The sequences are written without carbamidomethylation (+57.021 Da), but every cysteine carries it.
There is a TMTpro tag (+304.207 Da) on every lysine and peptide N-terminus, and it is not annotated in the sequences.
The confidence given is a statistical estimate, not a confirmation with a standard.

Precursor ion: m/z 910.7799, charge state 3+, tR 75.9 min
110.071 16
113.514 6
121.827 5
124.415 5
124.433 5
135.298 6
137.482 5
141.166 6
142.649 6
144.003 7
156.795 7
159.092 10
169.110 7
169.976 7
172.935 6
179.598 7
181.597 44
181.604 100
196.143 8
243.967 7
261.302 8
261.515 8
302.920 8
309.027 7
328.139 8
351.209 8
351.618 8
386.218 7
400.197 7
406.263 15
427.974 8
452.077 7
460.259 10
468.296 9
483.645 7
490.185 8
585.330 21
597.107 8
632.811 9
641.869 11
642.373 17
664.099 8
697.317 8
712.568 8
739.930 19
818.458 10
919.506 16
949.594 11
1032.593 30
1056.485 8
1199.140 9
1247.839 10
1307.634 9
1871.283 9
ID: TPLSDTLHLPVWVDNDGNCAAM
ID confidence: strong, 90%
Competing matches: none
Modified residues: only the fixed ones; Theoretical neutral mass: 2729.3114 Da; Cleavages seen: 7 of 21; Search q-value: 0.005; Measured neutral mass: 2729.318 Da; Termini: one end was not made by the enzyme; Stretches of unproven order: P2-D5, P10-V11, W12-M22
Annotated peaks:
mz,ion
1032.593,b7
585.330,b8^2+
739.930,b11^2+
642.373,b9^2+ 13C
919.506,b6
110.071,imm H
406.263,b1
641.869,b9^2+
818.458,b5
159.092,imm W

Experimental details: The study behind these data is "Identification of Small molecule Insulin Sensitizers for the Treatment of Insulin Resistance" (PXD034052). The biological source of the sample is Mus musculus. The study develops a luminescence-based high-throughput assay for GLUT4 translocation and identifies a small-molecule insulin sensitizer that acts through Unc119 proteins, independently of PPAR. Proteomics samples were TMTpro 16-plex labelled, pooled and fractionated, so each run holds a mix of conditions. Sample conditions: multiplex: pooled TMTpro-16plex channels of mixed experimental conditions. The proteins had been digested by trypsin. Tandem mass spectra were obtained on Orbitrap Eclipse by means of HCD fragmentation.